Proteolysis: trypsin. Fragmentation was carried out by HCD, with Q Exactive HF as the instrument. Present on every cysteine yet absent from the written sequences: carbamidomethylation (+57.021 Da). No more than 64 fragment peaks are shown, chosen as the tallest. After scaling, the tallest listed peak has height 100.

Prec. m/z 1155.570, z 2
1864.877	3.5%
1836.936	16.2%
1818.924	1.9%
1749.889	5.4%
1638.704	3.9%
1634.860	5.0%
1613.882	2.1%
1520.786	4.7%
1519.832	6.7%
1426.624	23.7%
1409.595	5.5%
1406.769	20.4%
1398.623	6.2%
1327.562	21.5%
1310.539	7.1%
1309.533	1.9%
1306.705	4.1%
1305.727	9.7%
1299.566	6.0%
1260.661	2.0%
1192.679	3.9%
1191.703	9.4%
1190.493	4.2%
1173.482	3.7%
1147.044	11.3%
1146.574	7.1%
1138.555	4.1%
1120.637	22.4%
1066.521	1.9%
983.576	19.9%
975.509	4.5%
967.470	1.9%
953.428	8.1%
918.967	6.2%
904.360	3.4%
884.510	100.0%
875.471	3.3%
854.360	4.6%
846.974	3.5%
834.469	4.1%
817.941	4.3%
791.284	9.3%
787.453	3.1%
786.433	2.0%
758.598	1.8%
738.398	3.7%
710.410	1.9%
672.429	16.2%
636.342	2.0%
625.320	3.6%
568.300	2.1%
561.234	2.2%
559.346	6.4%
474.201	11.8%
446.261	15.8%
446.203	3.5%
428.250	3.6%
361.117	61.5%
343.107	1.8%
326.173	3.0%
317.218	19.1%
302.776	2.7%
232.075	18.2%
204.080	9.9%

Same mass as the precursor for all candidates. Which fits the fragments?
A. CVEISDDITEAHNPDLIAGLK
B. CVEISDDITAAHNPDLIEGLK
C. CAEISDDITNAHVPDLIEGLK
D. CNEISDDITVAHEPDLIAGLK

Answer: C, CAEISDDITNAHVPDLIEGLK. b and y ion matches: 1 for A, 10 for B, 28 for C and 1 for D.

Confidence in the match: very high, 99%
Ions assigned: a2 = 204.080 | b2 = 232.075 | y3 = 317.218 | int. PDL = 326.173 | b3-H2O = 343.107 | b3 = 361.117 | y4-H2O = 428.250 | a4 = 446.203 | y4 = 446.261 | b4 = 474.201 | y5 = 559.346 | b5 = 561.234 | int. PDLIE = 568.300 | int. PDLIEG = 625.320 | y6 = 672.429 | y7 = 787.453 | b7 = 791.284 | y15 2+ = 817.941 | y8 = 884.510 | b8 = 904.360 | y17 2+ = 918.967 | y18 2+ = 975.509 | y9 = 983.576 | y10 = 1120.637 | precursor-H2O 2+ = 1146.574 | precursor-NH3 2+ = 1147.044 | b11-NH3 = 1173.482 | b11 = 1190.493 | a12 = 1299.566 | y12 = 1305.727 | b12-H2O = 1309.533 | b12-NH3 = 1310.539 | b12 = 1327.562 | a13 = 1398.623 | y13 = 1406.769 | b13-NH3 = 1409.595 | b13 = 1426.624 | y14 = 1519.832 | y15 = 1634.860 | b15 = 1638.704 | y16 = 1749.889 | y17-H2O = 1818.924 | y17 = 1836.936 | b17 = 1864.877